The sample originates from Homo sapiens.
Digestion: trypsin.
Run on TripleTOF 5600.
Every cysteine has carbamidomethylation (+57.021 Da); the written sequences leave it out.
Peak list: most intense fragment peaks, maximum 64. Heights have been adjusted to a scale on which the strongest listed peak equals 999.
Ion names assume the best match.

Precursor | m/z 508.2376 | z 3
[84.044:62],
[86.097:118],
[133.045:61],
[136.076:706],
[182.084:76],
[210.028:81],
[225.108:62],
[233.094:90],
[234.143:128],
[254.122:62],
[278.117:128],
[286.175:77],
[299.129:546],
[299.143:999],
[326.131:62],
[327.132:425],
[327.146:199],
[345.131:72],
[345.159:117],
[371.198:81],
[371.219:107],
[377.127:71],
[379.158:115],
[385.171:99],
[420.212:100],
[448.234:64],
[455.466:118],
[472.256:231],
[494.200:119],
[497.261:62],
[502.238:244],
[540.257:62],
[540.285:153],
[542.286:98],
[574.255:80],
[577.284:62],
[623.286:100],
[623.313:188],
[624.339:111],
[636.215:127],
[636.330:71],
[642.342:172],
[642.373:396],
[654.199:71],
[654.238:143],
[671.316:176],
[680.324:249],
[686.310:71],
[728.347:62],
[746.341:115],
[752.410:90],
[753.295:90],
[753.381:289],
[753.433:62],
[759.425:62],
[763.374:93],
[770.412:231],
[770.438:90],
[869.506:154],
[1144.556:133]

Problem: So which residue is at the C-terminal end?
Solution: K, that is, lysine.

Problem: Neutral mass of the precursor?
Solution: A neutral mass of 1521.691 Da follows from (m/z − 1.00728) × 3.

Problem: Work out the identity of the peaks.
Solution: imm. Y (136.076), y6 (642.373), y7-NH3 (753.381), y12^2+ (680.324), precursor-H2O^3+ (502.238), y4 (472.256), y7 (770.412), y11^2+ (623.313), y12-H2O^2+ (671.316), y8 (869.506), y10 (1144.556), y2 (234.143), b2 (278.117), b5-H2O (636.215), b4 (494.200), imm. L/I (86.097), b3 (379.158), y6-H2O (624.339), y7-H2O (752.410), b6 (753.295), y3 (371.198), imm. Q-NH3 (84.044), imm. C(cam) (133.045)

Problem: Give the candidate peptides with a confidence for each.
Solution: {"YNTDCVQGLTHSK": "99%"}